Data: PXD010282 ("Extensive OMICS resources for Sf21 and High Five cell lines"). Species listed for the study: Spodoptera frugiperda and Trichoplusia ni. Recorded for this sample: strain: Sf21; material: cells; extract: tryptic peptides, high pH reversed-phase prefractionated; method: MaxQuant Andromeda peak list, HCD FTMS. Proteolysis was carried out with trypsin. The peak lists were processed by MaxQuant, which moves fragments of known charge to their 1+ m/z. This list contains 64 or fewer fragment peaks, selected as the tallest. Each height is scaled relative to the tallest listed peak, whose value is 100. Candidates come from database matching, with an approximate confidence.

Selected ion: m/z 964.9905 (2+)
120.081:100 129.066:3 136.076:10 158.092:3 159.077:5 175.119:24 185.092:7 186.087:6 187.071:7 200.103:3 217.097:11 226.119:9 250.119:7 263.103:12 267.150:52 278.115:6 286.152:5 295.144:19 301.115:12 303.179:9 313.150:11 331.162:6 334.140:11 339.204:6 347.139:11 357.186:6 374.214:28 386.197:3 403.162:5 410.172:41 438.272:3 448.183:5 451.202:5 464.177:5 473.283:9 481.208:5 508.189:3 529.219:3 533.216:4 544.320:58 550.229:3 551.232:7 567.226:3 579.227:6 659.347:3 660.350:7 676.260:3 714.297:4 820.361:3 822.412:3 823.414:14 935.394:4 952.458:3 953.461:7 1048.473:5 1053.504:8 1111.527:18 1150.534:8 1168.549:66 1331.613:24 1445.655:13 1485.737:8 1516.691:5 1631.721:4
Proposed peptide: TTQLPQLVLDQC[Carbamidomethyl]QEQK, 0.80
Observed mass: 1927.966 Da
Matched peaks: 185.092 is b(2)-18, 313.150 is b(3)-18, 331.162 is b(3), 820.361 is y(6), 935.394 is y(7), 1048.473 is y(8), 1485.737 is y(12)